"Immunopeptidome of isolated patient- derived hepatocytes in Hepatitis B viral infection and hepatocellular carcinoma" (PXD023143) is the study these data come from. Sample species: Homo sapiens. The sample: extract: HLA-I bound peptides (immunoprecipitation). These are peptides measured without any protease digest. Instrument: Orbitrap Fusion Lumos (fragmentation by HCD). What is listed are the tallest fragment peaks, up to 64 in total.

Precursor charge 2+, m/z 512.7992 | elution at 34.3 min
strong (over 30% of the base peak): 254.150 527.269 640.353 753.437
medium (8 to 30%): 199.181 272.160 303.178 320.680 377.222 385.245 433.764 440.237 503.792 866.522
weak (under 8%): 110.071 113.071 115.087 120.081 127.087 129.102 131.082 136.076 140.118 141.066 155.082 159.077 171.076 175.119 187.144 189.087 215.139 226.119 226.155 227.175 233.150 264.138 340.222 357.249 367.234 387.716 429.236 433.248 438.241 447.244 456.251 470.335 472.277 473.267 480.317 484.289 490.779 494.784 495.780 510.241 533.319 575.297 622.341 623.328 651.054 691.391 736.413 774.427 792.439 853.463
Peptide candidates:
  GTLLISHQR | 0.99
Molecular formula: C44H77N15O13
Calculated monoisotopic mass: 1023.5825 Da
Intensity explained: 86%
Bond coverage: 8 of 8
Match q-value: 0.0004
Protein match: Leptin receptor (LEPR, P48357)
Taxon: Homo sapiens
Measured neutral mass: 1023.584 Da
Order taken from the database: none
Labelled peaks:
m/z 640.353: y5
m/z 527.269: y4
m/z 254.150: b3-H2O
m/z 753.437: y6
m/z 272.160: b3
m/z 385.245: b4
m/z 377.222: y6++
m/z 866.522: y7
m/z 440.237: y3
m/z 433.764: y7++
m/z 503.792: precursor-H2O++
m/z 199.181: internal-LL-CO
m/z 320.680: y5++
m/z 303.178: y2
m/z 357.249: a4
m/z 159.077: b2
m/z 227.175: internal-LL
m/z 175.119: y1
m/z 623.328: y5-NH3
m/z 131.082: a2
m/z 367.234: b4-H2O
m/z 510.241: y4-NH3
m/z 484.289: y8++
m/z 264.138: y4++
m/z 622.341: y5-H2O
m/z 736.413: y6-NH3
m/z 110.071: Imm-H
m/z 141.066: b2-H2O
m/z 187.144: internal-TL-CO
m/z 215.139: internal-TL
m/z 480.317: b5-H2O